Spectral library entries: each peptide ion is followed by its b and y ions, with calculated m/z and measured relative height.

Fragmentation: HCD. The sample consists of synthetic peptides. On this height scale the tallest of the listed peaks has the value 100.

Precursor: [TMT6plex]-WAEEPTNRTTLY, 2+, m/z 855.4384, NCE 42
182.081 4 y1
416.250 44 b1
487.287 38 b2
607.312 5 b8^2
616.329 69 b3
653.362 7 y5
745.372 100 b4
767.405 10 y6
842.425 10 b5
943.472 6 b6
965.505 58 y8
1057.515 10 b7
1094.548 15 y9
1223.590 6 y10
1294.627 20 y11

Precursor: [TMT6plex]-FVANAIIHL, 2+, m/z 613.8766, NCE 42
269.161 63 y2
377.239 24 b1
382.245 4 y3
476.307 26 b2
547.344 24 b3
661.387 82 b4
732.424 100 b5
845.508 32 b6
958.592 4 b7

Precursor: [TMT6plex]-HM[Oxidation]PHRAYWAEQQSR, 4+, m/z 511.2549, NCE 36
175.119 67 y1
184.118 11 b1^2
257.636 11 b2^2
262.151 44 y2
367.229 58 b1
380.197 11 b7^3
390.210 71 y3
442.224 15 b8^3
452.742 16 b5^2
465.903 14 b9^3
488.261 34 b6^2
514.265 11 b2
518.268 100 y4
569.793 89 b7^2
647.311 81 y5
662.832 44 b8^2
698.351 29 b9^2
718.348 37 y6
764.874 12 y12^2

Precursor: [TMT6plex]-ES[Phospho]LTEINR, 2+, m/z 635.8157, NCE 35
175.119 100 y1
289.162 22 y2
359.213 70 b1
402.246 74 y3
526.211 18 b2
531.289 18 y4
632.336 27 y5
639.295 4 b3
745.420 59 y6
869.385 15 b5
982.470 12 b6

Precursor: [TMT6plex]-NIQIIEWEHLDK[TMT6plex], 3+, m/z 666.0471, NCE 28
344.213 5 b1
371.226 100 y4^2
376.276 30 y1
435.748 15 y5^2
457.297 6 b2
491.303 77 y2
528.787 36 y6^2
585.356 16 b3
593.309 13 y7^2
604.387 69 y3
649.851 6 y8^2
696.877 78 b9^2
698.440 30 b4
706.393 2 y9^2
741.446 43 y4
753.419 32 b10^2
770.422 1 y10^2
810.933 13 b11^2
811.524 14 b5
826.964 3 y11^2
870.488 11 y5
940.567 38 b6
1056.568 5 y6
1126.646 8 b7
1185.610 4 y7
1255.688 26 b8
1298.694 1 y8

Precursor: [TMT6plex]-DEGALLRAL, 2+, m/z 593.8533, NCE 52
132.102 12 y1
203.139 6 y2
345.197 36 b1
359.240 9 y3
472.324 5 y4
474.240 24 b2
531.261 69 b3
585.408 2 y5
602.298 100 b4
656.445 1 y6
713.467 6 y7
715.382 24 b5
828.466 4 b6
842.509 7 y8

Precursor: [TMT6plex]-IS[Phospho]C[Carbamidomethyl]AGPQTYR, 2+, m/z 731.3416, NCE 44
175.119 100 y1
338.182 21 y2
343.254 46 b1
439.230 12 y3
664.341 13 y5
721.363 24 y6
792.400 15 y7
798.342 9 b5
952.431 14 y8

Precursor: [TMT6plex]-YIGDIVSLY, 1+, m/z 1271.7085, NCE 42
393.234 41 b1
506.318 11 b2
563.339 7 b3
678.366 100 b4
791.450 7 b5
890.518 2 b6

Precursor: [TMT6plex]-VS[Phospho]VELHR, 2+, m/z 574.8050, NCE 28
175.119 100 y1
312.178 27 y2
329.239 24 b1
425.262 52 y3
487.749 4 b6^2
496.237 21 b2
554.305 22 y4
595.305 5 b3
653.373 40 y5
724.348 23 b4
820.371 4 y6
837.432 12 b5
974.491 24 b6

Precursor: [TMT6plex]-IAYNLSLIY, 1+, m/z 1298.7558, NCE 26
343.254 8 b1
414.291 8 b2
577.355 12 b3
691.398 17 b4
804.482 31 b5
891.514 36 b6
1004.598 60 b7
1117.682 100 b8

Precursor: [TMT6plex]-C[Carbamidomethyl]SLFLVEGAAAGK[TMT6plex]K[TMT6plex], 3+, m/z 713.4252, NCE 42
367.270 2 y2^2
376.276 43 y1
390.201 40 b1
395.781 10 y3^2
431.300 13 y4^2
466.818 13 y5^2
477.233 59 b2
502.337 7 y6^2
530.848 18 y7^2
590.317 80 b3
595.369 8 y8^2
644.903 9 y9^2
701.445 4 y10^2
733.534 5 y2
737.385 100 b4
774.979 6 y11^2
790.555 21 y3
831.521 3 y12^2
850.469 57 b5
861.592 15 y4
882.000 2 b13^2
932.629 11 y5
949.538 16 b6
1003.666 5 y6
1060.688 12 y7
1078.580 6 b7
1135.602 5 b8
1189.730 10 y8
1206.639 3 b9
1277.676 2 b10
1288.799 5 y9
1348.713 2 b11
1401.883 3 y10